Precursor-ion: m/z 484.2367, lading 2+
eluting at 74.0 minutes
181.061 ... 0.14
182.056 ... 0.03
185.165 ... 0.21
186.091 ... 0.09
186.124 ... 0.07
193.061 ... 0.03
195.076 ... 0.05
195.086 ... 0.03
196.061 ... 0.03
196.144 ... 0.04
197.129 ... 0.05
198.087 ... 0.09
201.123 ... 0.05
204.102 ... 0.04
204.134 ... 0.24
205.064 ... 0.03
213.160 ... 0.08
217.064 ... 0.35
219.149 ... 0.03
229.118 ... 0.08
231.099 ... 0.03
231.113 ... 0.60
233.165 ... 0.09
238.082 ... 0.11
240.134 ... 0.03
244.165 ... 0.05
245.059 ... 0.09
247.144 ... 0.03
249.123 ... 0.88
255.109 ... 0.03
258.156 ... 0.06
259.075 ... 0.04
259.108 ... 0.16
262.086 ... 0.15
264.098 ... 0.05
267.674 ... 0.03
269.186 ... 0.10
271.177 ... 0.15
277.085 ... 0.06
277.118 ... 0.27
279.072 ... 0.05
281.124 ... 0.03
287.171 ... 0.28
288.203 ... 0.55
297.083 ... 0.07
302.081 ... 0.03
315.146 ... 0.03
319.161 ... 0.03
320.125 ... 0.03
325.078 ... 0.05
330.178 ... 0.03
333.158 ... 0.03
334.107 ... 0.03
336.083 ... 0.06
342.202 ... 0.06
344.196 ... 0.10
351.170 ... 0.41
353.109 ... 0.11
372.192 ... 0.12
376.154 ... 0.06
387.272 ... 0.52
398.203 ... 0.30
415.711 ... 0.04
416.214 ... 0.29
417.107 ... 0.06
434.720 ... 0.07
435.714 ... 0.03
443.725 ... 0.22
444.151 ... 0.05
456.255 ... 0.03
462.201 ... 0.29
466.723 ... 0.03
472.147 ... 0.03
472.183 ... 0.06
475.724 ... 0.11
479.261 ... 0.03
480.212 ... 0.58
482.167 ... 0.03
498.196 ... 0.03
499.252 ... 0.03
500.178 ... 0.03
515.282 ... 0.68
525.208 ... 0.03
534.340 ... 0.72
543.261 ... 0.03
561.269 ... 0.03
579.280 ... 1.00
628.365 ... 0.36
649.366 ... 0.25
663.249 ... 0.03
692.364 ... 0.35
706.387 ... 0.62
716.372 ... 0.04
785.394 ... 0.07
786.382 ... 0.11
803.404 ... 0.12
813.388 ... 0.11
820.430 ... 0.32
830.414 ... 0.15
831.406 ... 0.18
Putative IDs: {"M[+15.9949]NGDFVIR": "99%"}
PTMs: oxidation on M1
Molecular formula: C41H66N12O13S
Species: Chlorobaculum tepidum
Stretches of unproven order: I7-R8
Peak assignments: 198.087 b2-CH4SO, 245.059 b2-NH3, 255.109 b3-CH4SO, 262.086 b2, 267.674 y4^2, 271.177 y2-NH3, 288.203 y2, 302.081 b3-NH3, 320.125 GDF internal, 387.272 y3, 417.107 b4-NH3, 475.724 p-NH3^2, 534.340 y4, 649.366 y5, 663.249 b6-NH3, 706.387 y6, 803.404 y7-NH3, 820.430 y7
Looks chimeric with: EFIVEM[+15.9949]GK/2 at m/z 484.74, with 204.134 y2, 277.118 b2, 351.170 y3, 480.212 y4, 579.280 y5, 692.364 y6

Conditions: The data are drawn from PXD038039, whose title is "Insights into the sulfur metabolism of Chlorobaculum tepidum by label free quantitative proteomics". This one is from Chlorobaculum tepidum TLS. The sample: material: whole cell lysate; time: 20 hours post incubation. Protease used: trypsin. Peptides were fragmented with HCD.